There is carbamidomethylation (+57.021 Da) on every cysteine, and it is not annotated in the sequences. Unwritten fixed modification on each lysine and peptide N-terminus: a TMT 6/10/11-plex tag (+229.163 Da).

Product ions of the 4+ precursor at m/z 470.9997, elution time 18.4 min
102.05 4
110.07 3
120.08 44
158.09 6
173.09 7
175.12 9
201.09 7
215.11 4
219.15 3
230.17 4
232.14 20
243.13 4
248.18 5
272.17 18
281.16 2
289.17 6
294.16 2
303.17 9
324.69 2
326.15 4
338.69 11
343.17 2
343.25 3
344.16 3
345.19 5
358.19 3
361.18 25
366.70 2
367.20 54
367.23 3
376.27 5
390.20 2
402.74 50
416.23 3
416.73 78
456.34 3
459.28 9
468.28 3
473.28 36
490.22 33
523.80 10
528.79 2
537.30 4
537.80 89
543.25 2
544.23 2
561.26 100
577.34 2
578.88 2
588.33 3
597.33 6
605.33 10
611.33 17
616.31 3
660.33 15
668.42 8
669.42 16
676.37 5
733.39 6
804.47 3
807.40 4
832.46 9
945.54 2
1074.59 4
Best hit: HTHAGVLEFVAEEGR (firm, 99%)
Molecular formula: C80[13C]4H130N23[15N]O25; Monoisotopic mass: 1879.9743 Da; Error: -2.5 ppm; Bonds covered: 14 of 14; Neutral mass: 1879.970 Da
What each peak is: 102.05 E immonium, 110.07 H immonium, 120.08 F immonium, 158.09 y1-NH3, 173.09 int AE-CO, 175.12 y1, 201.09 int AE, 215.11 y2-NH3, 230.17 tag ion, 232.14 y2, 243.13 int LE, 294.16 b3-H2O++, 303.17 b3++, 338.69 b4++, 343.17 y3-H2O, 344.16 y3-NH3, 358.19 b5-H2O++, 361.18 y3, 367.20 b5++, 367.23 b1, 390.20 int LEF, 416.73 b6++, 468.28 b2, 473.28 b7++, 490.22 y4, 528.79 b8-H2O++, 537.80 b8++, 543.25 y5-H2O, 544.23 y5-NH3, 561.26 y5, 577.34 a3, 605.33 b3, 611.33 b9++, 660.33 y6, 676.37 b4, 733.39 b5, 804.47 a6, 807.40 y7, 832.46 b6, 945.54 b7, 1074.59 b8

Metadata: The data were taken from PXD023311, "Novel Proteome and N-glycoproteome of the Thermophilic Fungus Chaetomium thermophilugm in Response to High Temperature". The analysed material came from Thermochaetoides thermophila. Experimental condition: strain: CGMCC 3.17990; material: mycelium; medium: CCM medium; time: 3 days growth; temperature: 30, 50 and 55 °C mixed in one TMT set; fraction: 10. Proteolysis: trypsin. Run on Q Exactive Plus, fragmented with HCD.